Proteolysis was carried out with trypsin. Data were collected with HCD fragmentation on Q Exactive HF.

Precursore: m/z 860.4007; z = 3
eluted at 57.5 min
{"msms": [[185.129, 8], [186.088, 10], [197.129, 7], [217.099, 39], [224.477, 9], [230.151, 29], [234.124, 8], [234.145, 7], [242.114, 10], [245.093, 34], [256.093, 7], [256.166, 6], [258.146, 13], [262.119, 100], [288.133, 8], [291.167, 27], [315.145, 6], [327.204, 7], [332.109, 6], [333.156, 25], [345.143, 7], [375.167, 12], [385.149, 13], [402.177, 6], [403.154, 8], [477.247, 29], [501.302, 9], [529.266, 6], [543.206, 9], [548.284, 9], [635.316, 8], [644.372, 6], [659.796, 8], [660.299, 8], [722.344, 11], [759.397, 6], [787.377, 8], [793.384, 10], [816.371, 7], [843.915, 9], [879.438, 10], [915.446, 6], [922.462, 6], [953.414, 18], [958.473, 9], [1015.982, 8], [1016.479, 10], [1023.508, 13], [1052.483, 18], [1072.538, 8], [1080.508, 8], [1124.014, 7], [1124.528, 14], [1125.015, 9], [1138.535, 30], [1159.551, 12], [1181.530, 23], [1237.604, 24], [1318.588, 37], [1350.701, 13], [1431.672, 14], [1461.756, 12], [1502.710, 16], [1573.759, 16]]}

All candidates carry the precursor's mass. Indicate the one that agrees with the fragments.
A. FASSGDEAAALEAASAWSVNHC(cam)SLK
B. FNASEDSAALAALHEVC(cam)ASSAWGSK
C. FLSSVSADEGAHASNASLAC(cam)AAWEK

Best fit: B
Matched b and y ion counts: 0 for A, 25 for B and 1 for C.

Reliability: 0.99
Peaks accounted for:
mz,ion
185.129,int AL
186.088,int NA
234.124,a2
234.145,y2
245.093,b2-NH3
256.166,int AAL
262.119,b2
291.167,y3
315.145,b3-H2O
327.204,int AALA
332.109,int SED
333.156,b3
345.143,int DSAA
402.177,b4-H2O
477.247,y4
548.284,y5
635.316,y6
659.796,y12 2+
660.299,y12 2+ M+1
722.344,y7
787.377,y15 2+
793.384,y8
843.915,y16 2+
879.438,y17 2+
953.414,y9
958.473,y19 2+
1015.982,y20 2+
1016.479,y20 2+ M+1
1052.483,y10
1080.508,y21 2+
1124.014,y22 2+
1159.551,y23 2+
1181.530,y11
1318.588,y12
1431.672,y13
1502.710,y14
1573.759,y15